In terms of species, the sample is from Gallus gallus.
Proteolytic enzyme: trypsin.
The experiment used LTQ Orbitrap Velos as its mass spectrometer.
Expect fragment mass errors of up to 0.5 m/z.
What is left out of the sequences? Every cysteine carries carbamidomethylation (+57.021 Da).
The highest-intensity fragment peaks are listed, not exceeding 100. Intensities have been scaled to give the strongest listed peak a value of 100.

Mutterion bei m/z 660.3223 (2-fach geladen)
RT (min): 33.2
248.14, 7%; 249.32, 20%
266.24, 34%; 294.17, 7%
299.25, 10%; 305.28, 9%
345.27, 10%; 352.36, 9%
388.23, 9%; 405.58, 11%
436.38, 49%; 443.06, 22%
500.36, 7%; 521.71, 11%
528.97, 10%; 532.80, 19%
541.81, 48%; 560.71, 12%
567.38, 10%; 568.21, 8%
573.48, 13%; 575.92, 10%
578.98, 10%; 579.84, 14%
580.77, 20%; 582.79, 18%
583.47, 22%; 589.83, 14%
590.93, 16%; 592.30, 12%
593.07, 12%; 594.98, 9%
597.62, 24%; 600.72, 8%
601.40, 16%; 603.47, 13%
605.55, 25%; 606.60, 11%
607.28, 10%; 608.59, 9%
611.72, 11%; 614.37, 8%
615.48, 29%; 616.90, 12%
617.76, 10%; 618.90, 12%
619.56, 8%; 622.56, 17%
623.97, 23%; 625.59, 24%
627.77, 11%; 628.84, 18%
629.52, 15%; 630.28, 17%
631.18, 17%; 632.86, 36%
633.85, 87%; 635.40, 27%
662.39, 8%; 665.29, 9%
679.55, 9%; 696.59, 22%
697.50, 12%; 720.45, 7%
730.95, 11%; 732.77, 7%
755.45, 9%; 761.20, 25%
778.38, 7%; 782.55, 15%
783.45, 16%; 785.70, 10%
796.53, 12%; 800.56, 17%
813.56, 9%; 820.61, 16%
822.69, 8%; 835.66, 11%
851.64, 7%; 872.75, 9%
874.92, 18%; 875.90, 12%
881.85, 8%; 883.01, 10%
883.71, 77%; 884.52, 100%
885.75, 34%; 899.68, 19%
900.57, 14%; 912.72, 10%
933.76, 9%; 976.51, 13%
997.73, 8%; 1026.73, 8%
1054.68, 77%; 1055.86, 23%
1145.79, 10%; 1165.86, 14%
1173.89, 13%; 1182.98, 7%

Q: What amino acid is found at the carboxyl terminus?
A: Lysine (K).

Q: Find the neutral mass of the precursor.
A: It is 1318.630 Da, since (m/z − 1.00728) × 2 gives that value.

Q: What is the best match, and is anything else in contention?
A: HQGLPESYNFK, almost certain

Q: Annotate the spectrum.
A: 248.14 b_2-H2O, 249.32 b_2-NH3, 266.24 b_2, 294.17 y_2, 305.28 b_3-H2O, 436.38 b_4, 662.39 b_6, 884.52 y_7, 997.73 y_8, 1026.73 b_9, 1054.68 y_9, 1055.86 y_9 isotope

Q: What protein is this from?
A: Phospholipase B-like (PLBD1, A0A8V0Y3T8), residues 571 to 581.

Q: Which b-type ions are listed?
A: b2, b4, b6 and b9.